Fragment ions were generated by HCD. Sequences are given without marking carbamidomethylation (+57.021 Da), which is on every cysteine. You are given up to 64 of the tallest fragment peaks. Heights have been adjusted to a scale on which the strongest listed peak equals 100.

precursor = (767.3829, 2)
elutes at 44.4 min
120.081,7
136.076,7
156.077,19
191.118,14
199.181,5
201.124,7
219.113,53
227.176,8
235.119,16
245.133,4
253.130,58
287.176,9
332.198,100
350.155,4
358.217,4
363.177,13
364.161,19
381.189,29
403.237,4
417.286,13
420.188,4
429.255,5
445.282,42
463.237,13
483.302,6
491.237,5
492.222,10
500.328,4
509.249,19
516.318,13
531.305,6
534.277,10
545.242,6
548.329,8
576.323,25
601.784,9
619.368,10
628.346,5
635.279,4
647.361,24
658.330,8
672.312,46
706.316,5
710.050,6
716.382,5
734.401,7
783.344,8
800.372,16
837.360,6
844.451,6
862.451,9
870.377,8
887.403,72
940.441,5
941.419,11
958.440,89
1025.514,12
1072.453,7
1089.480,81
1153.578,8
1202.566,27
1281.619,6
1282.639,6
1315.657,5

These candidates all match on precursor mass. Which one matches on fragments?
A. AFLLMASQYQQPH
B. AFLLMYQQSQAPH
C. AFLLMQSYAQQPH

Choose A, AFLLMASQYQQPH.

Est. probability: 0.99
Fragment matches: imm. F at 120.08; imm. Y at 136.08; y1 at 156.08; a2 at 191.12; int. LL-CO at 199.18; b2 at 219.11; int. LL at 227.18; y2-H2O at 235.12; int. LM at 245.13; y2 at 253.13; b3 at 332.20; int. LLM at 358.22; y3-H2O at 363.18; y3-NH3 at 364.16; y3 at 381.19; a4 at 417.29; int. QYQ at 420.19; int. LLMA at 429.26; b4 at 445.28; y4-H2O at 491.24; y4-NH3 at 492.22; y4 at 509.25; y9^2 at 545.24; a5 at 548.33; b5 at 576.32; y10^2 at 601.78; a6 at 619.37; b6 at 647.36; y11^2 at 658.33; y5 at 672.31; b7-H2O at 716.38; y6-NH3 at 783.34; y6 at 800.37; b8 at 862.45; y7-NH3 at 870.38; y7 at 887.40; y8-NH3 at 941.42; y8 at 958.44; b9 at 1025.51; y9-NH3 at 1072.45; y9 at 1089.48; b10 at 1153.58; y10 at 1202.57; y11 at 1315.66